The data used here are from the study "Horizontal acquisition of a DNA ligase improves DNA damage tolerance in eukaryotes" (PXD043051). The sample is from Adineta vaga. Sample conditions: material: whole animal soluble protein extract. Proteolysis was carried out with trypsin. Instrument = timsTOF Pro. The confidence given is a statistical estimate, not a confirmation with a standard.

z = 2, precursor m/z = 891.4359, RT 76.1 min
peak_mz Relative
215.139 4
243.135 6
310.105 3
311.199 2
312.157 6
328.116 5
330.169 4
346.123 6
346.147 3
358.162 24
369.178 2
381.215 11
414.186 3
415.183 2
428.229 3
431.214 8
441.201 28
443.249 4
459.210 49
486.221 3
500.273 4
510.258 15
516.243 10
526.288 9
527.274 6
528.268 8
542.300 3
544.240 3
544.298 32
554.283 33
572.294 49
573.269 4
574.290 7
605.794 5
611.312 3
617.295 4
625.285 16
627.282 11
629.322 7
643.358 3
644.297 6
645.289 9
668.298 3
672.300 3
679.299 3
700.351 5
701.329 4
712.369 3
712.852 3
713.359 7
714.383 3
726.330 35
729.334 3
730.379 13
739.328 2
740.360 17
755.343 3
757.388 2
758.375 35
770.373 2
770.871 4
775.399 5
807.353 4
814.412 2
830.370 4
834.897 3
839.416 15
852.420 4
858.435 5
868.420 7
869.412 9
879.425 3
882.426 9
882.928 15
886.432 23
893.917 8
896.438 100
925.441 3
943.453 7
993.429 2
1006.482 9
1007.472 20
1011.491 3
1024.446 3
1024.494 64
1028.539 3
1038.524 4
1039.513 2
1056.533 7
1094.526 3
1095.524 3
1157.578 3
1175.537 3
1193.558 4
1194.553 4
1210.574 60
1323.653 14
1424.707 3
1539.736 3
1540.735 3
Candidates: {"LEDTLWQGLTDEYAK": "confident"}
Mods: none | Formula: C80H120N18O28 | Calculated mass: 1780.8519 Da | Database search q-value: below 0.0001 | Stretches of unproven order: Y13-K15
Ion assignments: 215.139 a2, 243.135 b2, 328.116 internal EDT-H2O, 330.169 a3, 346.123 internal EDT, 358.162 b3, 381.215 y3, 428.229 internal LWQ, 431.214 a4, 441.201 b4-H2O, 459.210 b4, 510.258 y4, 516.243 internal DTLW, 544.298 a5, 554.283 b5-H2O, 572.294 b5, 605.794 y10++, 625.285 y5, 712.852 y12++, 726.330 y6, 730.379 a6, 740.360 b6-H2O, 758.375 b6, 770.373 y13++, 770.871 y13++ iso1, 834.897 y14++, 839.416 y7, 858.435 a7, 868.420 b7-H2O, 869.412 b7-NH3, 882.426 precursor-H2O++, 882.928 precursor-NH3++, 886.432 b7, 896.438 y8, 925.441 b8-H2O, 943.453 b8, 1006.482 y9-H2O, 1007.472 y9-NH3, 1024.494 y9, 1028.539 a9, 1038.524 b9-H2O, 1039.513 b9-NH3, 1056.533 b9, 1157.578 b10, 1193.558 y10-NH3, 1194.553 y10-NH3 iso1, 1210.574 y10, 1323.653 y11, 1424.707 y12, 1539.736 y13, 1540.735 y13 iso1
Likely also present: NLMVDINQLASDYQR/2 at m/z 890.44, with 573.269 b5, 668.298 y5, 852.420 y7, 1094.526 y9